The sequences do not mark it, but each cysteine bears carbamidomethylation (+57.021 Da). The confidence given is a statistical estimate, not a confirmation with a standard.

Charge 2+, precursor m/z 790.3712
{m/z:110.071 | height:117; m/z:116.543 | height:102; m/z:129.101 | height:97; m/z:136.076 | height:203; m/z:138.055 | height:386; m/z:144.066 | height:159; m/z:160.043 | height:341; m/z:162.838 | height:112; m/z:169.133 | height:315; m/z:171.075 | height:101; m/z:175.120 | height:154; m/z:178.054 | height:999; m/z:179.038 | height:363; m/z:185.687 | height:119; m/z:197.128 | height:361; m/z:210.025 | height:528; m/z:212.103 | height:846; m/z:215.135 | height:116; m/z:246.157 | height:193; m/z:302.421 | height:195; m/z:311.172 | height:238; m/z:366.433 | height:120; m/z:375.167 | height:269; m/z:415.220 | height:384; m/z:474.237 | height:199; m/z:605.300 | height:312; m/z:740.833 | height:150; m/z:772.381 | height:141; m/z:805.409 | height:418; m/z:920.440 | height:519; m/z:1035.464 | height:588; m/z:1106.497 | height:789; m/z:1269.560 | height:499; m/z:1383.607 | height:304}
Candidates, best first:
  VPNYADDSLTQNSR	99%
Molecular formula: C65H102N20O26 | Monoisotopic mass: 1578.7274 Da | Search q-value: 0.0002 | Precursor neutral mass: 1578.728 Da
Interpreted peaks:
136.076: Y immonium
169.133: a2
175.120: y1
197.128: b2
212.103: PN internal
311.172: b3
375.167: PNY internal
474.237: b4
605.300: y5
740.833: y13^2
805.409: y7
920.440: y8
1035.464: y9
1106.497: y10
1269.560: y11
1383.607: y12

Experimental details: Cleavage enzyme: trypsin. Tandem mass spectra were obtained on Orbitrap Fusion. Peaks come from MaxQuant's processed lists, in which most multiply charged fragments are given as 1+.